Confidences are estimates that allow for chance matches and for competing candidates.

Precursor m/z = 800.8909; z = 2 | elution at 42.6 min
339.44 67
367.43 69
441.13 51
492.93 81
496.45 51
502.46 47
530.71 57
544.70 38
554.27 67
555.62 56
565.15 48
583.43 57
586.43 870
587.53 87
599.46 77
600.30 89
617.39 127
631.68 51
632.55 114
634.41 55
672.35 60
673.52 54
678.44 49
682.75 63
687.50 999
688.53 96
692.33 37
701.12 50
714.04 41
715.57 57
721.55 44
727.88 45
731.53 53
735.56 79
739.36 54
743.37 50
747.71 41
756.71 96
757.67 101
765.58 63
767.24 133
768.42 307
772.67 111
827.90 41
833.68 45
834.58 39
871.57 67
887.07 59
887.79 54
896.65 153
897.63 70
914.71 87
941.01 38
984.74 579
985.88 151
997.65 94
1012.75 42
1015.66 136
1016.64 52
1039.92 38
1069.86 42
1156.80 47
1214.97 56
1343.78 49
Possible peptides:
1) [Carbamidomethyl]-SIEDDPSITPGSVAR - 40%
2) SIE[Carbamidomethyl]DDPSITPGSVAR - 10%
3) SIEDD[Carbamidomethyl]PSITPGSVAR - 10%
4) SIED[Carbamidomethyl]DPSITPGSVAR - 5%
5) other - 35%
Precursor neutral mass: 1599.767 Da
Fragment annotation (best match): 586.43: y6+, 687.50: y7+, 984.74: y10+, 492.93: y10++, 1343.78: y13+, 502.46: b4+, 617.39: b5+, 914.71: b8+, 1015.66: b9+, 896.65: b8-H2O+, 997.65: b9-H2O+, 587.53: y6+ isotope, 688.53: y7+ isotope, 897.63: b8-H2O+ isotope, 985.88: y10+ isotope, 1016.64: b9+ isotope

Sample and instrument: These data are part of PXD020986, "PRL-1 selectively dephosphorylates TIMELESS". This sample is of Drosophila melanogaster origin. Sample conditions: strain: S2; material: cells, immunoprecipitated gel band. Enzyme used for proteolysis: trypsin. Tandem mass spectra were obtained on LTQ Orbitrap Elite by means of CID fragmentation. Expect fragment mass errors of up to 0.5 m/z.